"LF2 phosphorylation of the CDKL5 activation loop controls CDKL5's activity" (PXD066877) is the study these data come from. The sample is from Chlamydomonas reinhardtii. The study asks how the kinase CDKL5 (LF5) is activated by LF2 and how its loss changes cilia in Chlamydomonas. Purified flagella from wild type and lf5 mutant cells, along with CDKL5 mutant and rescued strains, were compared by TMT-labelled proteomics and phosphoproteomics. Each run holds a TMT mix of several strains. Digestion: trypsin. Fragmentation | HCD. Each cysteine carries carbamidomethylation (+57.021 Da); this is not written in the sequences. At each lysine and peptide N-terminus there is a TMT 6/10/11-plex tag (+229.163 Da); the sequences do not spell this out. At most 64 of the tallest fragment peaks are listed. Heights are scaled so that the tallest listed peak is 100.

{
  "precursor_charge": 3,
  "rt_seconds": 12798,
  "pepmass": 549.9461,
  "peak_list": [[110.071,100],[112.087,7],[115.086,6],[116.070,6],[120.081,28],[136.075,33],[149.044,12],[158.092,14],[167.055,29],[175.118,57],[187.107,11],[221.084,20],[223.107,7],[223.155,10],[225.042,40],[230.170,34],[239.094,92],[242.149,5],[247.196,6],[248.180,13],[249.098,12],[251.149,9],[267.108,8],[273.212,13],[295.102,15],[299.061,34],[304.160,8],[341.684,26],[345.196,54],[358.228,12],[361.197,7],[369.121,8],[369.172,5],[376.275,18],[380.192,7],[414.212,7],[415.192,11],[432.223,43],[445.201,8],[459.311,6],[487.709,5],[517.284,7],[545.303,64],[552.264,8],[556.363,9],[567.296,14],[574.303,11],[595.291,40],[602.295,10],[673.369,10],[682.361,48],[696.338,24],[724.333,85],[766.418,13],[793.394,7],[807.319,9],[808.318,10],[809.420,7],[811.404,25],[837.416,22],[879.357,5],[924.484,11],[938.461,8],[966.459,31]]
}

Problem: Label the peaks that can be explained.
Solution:
- y1, 175.118
- y2, 304.160
- y4, 545.303
- y5, 682.361
- y5++, 341.684
- y6, 811.404
- y7, 924.484
- b1, 345.196
- b3, 595.291
- b4, 724.333
- b5, 837.416
- b6, 966.459
- b7++, 552.264
- y1-NH3, 158.092
- y3-NH3, 415.192
- y6-H2O, 793.394
- a3, 567.296
- a4, 696.338
- a5, 809.420
- a6, 938.461
- internal HL-CO, 223.155
- internal LQ, 242.149
- internal EH-H2O, 249.098
- internal HL, 251.149
- internal EH, 267.108
- internal LEH, 380.192
- imm(H), 110.071
- imm(R-NH3), 112.087
- imm(Y), 136.075
- intact tag, 230.170

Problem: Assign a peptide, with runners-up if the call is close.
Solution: N(deam)SYELEHLQER
Probability correct: 99%
Other contenders: none found

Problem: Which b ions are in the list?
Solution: b1, b3, b4, b5, b6 and b7.

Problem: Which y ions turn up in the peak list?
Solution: y1, y2, y4, y5, y6 and y7.

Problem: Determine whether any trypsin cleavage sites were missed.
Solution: No missed cleavages.

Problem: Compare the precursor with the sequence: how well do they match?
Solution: Error in ppm: +3.7 (calculated m/z 549.9440).